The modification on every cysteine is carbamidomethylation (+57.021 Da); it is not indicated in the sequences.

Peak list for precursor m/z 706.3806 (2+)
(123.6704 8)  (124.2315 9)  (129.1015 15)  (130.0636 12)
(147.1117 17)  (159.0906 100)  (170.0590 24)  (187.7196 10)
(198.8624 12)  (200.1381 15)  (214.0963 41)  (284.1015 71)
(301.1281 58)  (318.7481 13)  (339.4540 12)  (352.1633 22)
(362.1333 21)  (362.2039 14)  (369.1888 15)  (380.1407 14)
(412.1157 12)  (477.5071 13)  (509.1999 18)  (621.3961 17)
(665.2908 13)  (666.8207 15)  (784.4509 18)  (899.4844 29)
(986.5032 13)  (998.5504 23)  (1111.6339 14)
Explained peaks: 147.1117 -> y(1) +K; 621.3961 -> y(5); 784.4509 -> y(6) +Y; 899.4844 -> y(7) +D; 998.5504 -> y(8) +V; 1111.6339 -> y(9) +I; 301.1281 -> b(2) +WN; 129.1015 -> y(1)-H2O; 284.1015 -> b(2)-NH3; 362.1333 -> internal DYT-H2O; 362.2039 -> internal TFL; 380.1407 -> internal DYT; 159.0906 -> Imm-W
Candidate: WNIVDYTFLLK 99%
Molecular formula: C70H102N14O17
Calculated mass: 1410.7547 Da
Mass error: -5.7 ppm
Bonds covered: 6 of 10
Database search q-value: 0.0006
Protein: Adenylosuccinate synthetase (purA, A5FLX9)
Species: Flavobacterium johnsoniae
Precursor neutral mass: 1410.747 Da

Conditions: The analysed material came from Flavobacterium johnsoniae UW101. Experimental condition: strain: UW101; material: soluble fraction; extract: SDS-PAGE gel bands, trypsin digest. The peptides come from proteins digested with trypsin. Run on Orbitrap Fusion Lumos.